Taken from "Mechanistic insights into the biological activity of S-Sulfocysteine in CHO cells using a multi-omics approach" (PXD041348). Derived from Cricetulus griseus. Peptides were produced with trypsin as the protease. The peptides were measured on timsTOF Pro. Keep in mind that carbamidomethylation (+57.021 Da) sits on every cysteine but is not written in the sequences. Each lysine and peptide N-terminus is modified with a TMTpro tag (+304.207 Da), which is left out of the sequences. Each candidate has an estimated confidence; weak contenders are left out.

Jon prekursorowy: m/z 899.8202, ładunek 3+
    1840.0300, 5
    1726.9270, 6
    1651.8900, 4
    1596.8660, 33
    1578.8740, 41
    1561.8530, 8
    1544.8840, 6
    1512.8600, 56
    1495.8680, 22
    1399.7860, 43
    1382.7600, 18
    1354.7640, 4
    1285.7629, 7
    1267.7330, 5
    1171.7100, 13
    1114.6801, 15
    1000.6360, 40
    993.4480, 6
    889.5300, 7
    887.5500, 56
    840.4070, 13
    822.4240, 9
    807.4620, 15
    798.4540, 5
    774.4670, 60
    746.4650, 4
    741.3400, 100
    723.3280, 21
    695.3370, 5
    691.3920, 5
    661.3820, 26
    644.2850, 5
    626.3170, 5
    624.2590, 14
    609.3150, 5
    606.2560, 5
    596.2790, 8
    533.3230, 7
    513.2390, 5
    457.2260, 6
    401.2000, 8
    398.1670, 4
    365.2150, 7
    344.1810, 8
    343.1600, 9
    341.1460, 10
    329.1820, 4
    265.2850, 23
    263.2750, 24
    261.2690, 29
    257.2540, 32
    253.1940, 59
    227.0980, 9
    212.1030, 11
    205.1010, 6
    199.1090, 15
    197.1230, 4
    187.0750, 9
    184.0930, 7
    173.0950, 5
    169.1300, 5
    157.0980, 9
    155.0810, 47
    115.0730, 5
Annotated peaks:
741.3400: y8
774.4670: b4
1512.8600: b11
887.5500: b5
155.0810: internal PG
1399.7860: b10
1000.6360: b6
661.3820: b3
723.3280: y8-H2O
1382.7600: b10-NH3
1114.6801: b7
1171.7100: b8
840.4070: y9
212.1030: internal PGG
341.1460: internal PGGE
344.1810: y3
401.2000: y4
533.3230: b2
1840.0300: b14-H2O
1267.7330: b9-H2O
644.2850: y7
398.1670: internal PGGEG
329.1820: internal NIT
Putative peptide: LDQILLNGNNITMLVPGGEGPEV, 99%
PTMs: only the fixed ones | Chemical formula: C112[13C]7H198N28[15N]2O38S | Calculated monoisotopic mass: 2696.4380 Da | Precursor error: +0.3 ppm | Bonds covered: 14 of 22 | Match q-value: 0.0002